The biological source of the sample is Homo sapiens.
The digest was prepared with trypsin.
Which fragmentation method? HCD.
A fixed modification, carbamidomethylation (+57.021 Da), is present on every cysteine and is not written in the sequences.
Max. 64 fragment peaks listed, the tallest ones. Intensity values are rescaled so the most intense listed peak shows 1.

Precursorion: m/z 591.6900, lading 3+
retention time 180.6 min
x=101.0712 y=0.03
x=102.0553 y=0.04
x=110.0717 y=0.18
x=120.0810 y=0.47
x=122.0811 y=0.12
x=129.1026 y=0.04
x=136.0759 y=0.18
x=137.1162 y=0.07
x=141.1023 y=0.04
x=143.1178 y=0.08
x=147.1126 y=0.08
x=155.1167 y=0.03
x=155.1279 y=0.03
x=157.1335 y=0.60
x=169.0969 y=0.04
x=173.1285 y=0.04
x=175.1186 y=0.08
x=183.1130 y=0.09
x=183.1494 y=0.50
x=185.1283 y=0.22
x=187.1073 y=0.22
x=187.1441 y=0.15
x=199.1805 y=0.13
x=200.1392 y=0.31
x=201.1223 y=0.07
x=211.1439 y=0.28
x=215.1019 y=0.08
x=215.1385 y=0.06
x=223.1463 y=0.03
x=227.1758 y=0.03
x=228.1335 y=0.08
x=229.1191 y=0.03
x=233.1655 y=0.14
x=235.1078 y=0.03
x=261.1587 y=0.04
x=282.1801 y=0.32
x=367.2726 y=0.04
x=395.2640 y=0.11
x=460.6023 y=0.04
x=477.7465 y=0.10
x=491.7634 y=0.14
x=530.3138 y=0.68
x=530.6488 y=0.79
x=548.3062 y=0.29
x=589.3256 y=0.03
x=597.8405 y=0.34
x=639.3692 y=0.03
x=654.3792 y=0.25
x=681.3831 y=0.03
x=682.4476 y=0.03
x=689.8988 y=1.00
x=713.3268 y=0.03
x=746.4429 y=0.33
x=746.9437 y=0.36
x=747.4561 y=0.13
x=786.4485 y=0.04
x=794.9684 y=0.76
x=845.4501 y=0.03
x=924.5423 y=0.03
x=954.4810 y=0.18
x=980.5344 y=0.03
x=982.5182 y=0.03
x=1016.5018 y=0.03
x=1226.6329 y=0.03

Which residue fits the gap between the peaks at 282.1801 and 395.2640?
The residue matching the gap of 113.0839 is leucine or isoleucine (L/I), residue mass 113.0841.

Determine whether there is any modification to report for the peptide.
No modifications to list.

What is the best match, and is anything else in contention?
{"ALPLALVLHELGAGRSR": "high"}

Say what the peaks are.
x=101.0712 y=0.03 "unassigned"
x=102.0553 y=0.04 "immonium E"
x=110.0717 y=0.18 "immonium H"
x=120.0810 y=0.47 "unassigned"
x=122.0811 y=0.12 "unassigned"
x=129.1026 y=0.04 "unassigned"
x=136.0759 y=0.18 "unassigned"
x=137.1162 y=0.07 "unassigned"
x=141.1023 y=0.04 "unassigned"
x=143.1178 y=0.08 "unassigned"
x=147.1126 y=0.08 "unassigned"
x=155.1167 y=0.03 "unassigned"
x=155.1279 y=0.03 "unassigned"
x=157.1335 y=0.60 "a2+"
x=169.0969 y=0.04 "unassigned"
x=173.1285 y=0.04 "unassigned"
x=175.1186 y=0.08 "y1+"
x=183.1130 y=0.09 "unassigned"
x=183.1494 y=0.50 "internal LP-CO"
x=185.1283 y=0.22 "b2+"
x=187.1073 y=0.22 "unassigned"
x=187.1441 y=0.15 "unassigned"
x=199.1805 y=0.13 "unassigned"
x=200.1392 y=0.31 "unassigned"
x=201.1223 y=0.07 "unassigned"
x=211.1439 y=0.28 "internal LP"
x=215.1019 y=0.08 "unassigned"
x=215.1385 y=0.06 "unassigned"
x=223.1463 y=0.03 "unassigned"
x=227.1758 y=0.03 "unassigned"
x=228.1335 y=0.08 "unassigned"
x=229.1191 y=0.03 "unassigned"
x=233.1655 y=0.14 "unassigned"
x=235.1078 y=0.03 "unassigned"
x=261.1587 y=0.04 "unassigned"
x=282.1801 y=0.32 "b3+"
x=367.2726 y=0.04 "a4+"
x=395.2640 y=0.11 "b4+"
x=460.6023 y=0.04 "unassigned"
x=477.7465 y=0.10 "unassigned"
x=491.7634 y=0.14 "y9++"
x=530.3138 y=0.68 "y15+++"
x=530.6488 y=0.79 "y15+++ isotope"
x=548.3062 y=0.29 "y10++"
x=589.3256 y=0.03 "y11-NH3++"
x=597.8405 y=0.34 "y11++"
x=639.3692 y=0.03 "unassigned"
x=654.3792 y=0.25 "y12++"
x=681.3831 y=0.03 "y13-NH3++"
x=682.4476 y=0.03 "unassigned"
x=689.8988 y=1.00 "y13++"
x=713.3268 y=0.03 "unassigned"
x=746.4429 y=0.33 "y14++"
x=746.9437 y=0.36 "y14++ isotope"
x=747.4561 y=0.13 "b15-H2O++"
x=786.4485 y=0.04 "y15-NH3++"
x=794.9684 y=0.76 "y15++"
x=845.4501 y=0.03 "y8+"
x=924.5423 y=0.03 "unassigned"
x=954.4810 y=0.18 "unassigned"
x=980.5344 y=0.03 "unassigned"
x=982.5182 y=0.03 "y9+"
x=1016.5018 y=0.03 "unassigned"
x=1226.6329 y=0.03 "unassigned"